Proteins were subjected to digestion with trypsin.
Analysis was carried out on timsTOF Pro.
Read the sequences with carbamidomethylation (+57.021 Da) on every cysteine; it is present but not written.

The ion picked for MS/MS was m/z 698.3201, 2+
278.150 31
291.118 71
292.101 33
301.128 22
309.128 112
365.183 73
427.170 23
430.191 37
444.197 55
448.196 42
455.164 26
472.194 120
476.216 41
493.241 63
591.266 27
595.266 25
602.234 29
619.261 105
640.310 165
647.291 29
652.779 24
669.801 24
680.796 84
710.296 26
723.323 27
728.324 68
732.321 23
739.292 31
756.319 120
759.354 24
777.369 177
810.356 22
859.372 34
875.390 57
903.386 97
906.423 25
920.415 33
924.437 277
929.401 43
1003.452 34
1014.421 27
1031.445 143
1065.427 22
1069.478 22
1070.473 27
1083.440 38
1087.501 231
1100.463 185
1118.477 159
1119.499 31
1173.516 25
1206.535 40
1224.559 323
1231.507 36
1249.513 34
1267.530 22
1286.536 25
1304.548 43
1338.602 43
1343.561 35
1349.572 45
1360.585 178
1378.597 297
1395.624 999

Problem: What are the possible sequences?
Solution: GNHYFHFQSMK, very strong

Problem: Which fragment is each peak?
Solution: 278.150 (y2), 365.183 (y3), 493.241 (y4), 640.310 (y5), 777.369 (y6), 924.437 (y7), 1087.501 (y8), 1224.559 (y9), 1338.602 (y10), 669.801 (y10(2+)), 309.128 (b3), 472.194 (b4), 619.261 (b5), 756.319 (b6), 903.386 (b7), 1031.445 (b8), 1118.477 (b9), 1249.513 (b10), 476.216 (y4-NH3), 759.354 (y6-H2O), 906.423 (y7-H2O), 1070.473 (y8-NH3), 291.118 (b3-H2O), 292.101 (b3-NH3), 455.164 (b4-NH3), 602.234 (b5-NH3), 301.128 (b5-H2O(2+)), 739.292 (b6-NH3), 1014.421 (b8-NH3), 1100.463 (b9-H2O), 1231.507 (b10-H2O), 444.197 (a4), 591.266 (a5), 728.324 (a6), 875.390 (a7), 1003.452 (a8), 1395.624 (parent), 448.196 (int. HYF), 595.266 (int. YFHF)

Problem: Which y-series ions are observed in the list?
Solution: y2, y3, y4, y5, y6, y7, y8, y9 and y10.

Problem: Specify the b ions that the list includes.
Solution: b3, b4, b5, b6, b7, b8, b9 and b10.